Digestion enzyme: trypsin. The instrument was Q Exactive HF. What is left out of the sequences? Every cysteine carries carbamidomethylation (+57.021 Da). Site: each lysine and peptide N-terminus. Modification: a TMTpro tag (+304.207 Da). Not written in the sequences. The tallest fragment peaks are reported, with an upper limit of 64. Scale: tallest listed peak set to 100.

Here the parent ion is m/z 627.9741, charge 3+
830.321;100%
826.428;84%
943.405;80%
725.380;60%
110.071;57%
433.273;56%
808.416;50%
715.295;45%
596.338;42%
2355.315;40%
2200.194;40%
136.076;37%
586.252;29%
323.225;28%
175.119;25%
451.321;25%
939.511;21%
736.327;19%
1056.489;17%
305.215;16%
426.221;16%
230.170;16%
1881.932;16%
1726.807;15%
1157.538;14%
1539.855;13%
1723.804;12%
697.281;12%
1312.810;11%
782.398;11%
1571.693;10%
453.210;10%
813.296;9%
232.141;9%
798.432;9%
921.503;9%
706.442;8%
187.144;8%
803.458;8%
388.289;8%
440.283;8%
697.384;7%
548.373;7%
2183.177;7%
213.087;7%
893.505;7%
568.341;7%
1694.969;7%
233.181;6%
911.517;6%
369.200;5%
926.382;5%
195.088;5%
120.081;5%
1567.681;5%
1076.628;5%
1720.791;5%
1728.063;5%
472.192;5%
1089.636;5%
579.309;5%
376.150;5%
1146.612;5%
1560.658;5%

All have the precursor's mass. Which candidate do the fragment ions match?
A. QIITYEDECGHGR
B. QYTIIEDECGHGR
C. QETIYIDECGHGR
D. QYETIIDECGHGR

Candidate D. Matched b and y ions per candidate: 8 for A, 10 for B, 10 for C and 15 for D.

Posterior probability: 0.99
Peaks accounted for: 110.071 immonium H, 136.076 immonium Y, 175.119 y_1, 195.088 internal-GH, 232.141 y_2, 305.215 cleaved tag, 369.200 y_3, 426.221 y_4, 433.273 b_1, 568.341 a_2, 579.309 b_2-17, 586.252 y_5, 596.338 b_2, 697.281 y_6-18, 697.384 a_3, 715.295 y_6, 725.380 b_3, 798.432 a_4, 808.416 b_4-18, 813.296 y_7-17, 826.428 b_4, 830.321 y_7, 911.517 a_5, 921.503 b_5-18, 926.382 y_8-17, 939.511 b_5, 943.405 y_8, 1056.489 y_9, 1157.538 y_10